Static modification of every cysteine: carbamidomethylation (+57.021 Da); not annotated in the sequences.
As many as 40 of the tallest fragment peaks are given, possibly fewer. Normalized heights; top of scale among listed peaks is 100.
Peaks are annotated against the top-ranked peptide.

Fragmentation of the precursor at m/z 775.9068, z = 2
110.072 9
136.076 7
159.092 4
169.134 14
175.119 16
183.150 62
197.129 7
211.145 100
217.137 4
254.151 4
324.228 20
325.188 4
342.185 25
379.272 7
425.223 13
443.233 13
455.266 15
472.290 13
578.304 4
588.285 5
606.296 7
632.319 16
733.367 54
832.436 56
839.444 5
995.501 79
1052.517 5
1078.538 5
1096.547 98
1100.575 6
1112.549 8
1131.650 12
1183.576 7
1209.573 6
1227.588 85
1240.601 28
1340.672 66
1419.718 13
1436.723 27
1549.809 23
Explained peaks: {"175.119": "y1", "472.290": "y4", "632.319": "y5", "733.367": "y6", "832.436": "y7", "995.501": "y8", "1096.547": "y9", "1227.588": "y10", "1340.672": "y11", "211.145": "b2", "324.228": "b3", "455.266": "b4", "1078.538": "y9-H2O", "1209.573": "y10-H2O", "1419.718": "y12-H2O", "183.150": "a2", "342.185": "int PLM", "443.233": "int PLMT", "606.296": "int PLMTY", "136.076": "imm(Y)"}
Shortlist: {"IPLMTYVTCPTVR": 0.99}
Mods: only the fixed ones | Chemical formula: C69H115N17O19S2 | Monoisotopic mass: 1549.7997 Da | Error: -0.4 ppm | Intensity explained: 80% | Backbone bonds with an ion: 9 of 12 | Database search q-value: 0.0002

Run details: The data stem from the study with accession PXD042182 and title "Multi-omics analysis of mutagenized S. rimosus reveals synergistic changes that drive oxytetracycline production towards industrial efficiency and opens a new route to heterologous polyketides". Species sampled: Streptomyces rimosus subsp. rimosus. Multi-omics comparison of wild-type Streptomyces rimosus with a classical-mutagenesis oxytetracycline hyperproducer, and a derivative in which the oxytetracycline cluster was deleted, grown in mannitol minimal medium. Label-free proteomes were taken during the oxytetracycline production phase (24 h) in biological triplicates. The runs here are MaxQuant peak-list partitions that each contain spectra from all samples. Sample details: material: cells. Protein cleavage by trypsin. Spectra were acquired on Q Exactive HF. Processing: isotope clusters collapsed and converted to charge 1; other peaks left as measured.